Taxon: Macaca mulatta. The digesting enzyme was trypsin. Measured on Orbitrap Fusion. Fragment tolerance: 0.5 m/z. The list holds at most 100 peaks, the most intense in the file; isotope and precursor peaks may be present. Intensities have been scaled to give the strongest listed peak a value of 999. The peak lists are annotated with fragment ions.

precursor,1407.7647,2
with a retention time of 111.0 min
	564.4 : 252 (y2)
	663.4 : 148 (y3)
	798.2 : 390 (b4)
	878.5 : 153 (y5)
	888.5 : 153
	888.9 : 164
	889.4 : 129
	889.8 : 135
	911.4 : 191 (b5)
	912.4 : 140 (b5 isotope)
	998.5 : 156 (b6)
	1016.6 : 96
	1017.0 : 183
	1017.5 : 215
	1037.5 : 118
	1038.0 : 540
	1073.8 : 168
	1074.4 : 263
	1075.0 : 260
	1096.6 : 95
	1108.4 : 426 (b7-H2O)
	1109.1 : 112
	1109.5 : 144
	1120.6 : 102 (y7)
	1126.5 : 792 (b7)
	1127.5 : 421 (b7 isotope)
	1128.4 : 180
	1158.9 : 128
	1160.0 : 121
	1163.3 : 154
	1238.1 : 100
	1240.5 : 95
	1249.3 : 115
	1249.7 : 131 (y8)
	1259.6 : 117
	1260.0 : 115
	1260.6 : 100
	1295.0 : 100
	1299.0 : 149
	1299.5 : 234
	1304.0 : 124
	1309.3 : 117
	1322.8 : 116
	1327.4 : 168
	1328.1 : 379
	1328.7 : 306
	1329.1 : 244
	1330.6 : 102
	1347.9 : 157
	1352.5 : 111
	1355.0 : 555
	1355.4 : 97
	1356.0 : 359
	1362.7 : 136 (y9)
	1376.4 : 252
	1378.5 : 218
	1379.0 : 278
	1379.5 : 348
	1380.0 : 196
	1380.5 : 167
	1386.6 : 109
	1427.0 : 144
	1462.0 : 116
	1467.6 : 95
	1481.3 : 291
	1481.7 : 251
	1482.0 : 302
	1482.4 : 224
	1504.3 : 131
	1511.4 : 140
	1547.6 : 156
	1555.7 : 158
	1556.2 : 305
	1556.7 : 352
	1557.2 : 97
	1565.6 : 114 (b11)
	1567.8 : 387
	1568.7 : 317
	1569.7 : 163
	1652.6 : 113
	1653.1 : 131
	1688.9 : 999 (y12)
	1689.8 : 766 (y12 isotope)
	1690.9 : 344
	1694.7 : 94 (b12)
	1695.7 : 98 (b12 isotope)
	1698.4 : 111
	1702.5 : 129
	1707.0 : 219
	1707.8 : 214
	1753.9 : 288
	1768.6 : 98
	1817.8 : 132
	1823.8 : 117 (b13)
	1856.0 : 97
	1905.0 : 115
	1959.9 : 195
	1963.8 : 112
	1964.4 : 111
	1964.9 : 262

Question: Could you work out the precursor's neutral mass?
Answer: That works out to 2813.515 Da: (m/z − 1.00728) × 2.

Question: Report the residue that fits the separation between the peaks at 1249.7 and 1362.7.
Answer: The gap amounts to 113.0; the matching residue is leucine or isoleucine (L/I) at residue mass 113.1.

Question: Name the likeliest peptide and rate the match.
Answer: (tmtpro)-AFC(cam)DLSQPQTLEELNTVLK(tmtpro) 0.99

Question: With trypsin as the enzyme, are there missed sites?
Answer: Missed cleavages: none.

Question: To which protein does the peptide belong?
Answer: Lactoperoxidase (EGK_08576, G7NHR9), residues 571 to 589; the same sequence is also encoded elsewhere (other genes: 1).

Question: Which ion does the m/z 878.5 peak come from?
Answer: The annotation at m/z 878.5 is y5, which stands for the last 5 residues (NTVLK), charge 1+.

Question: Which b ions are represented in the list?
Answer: b4, b5, b6, b7, b11, b12 and b13.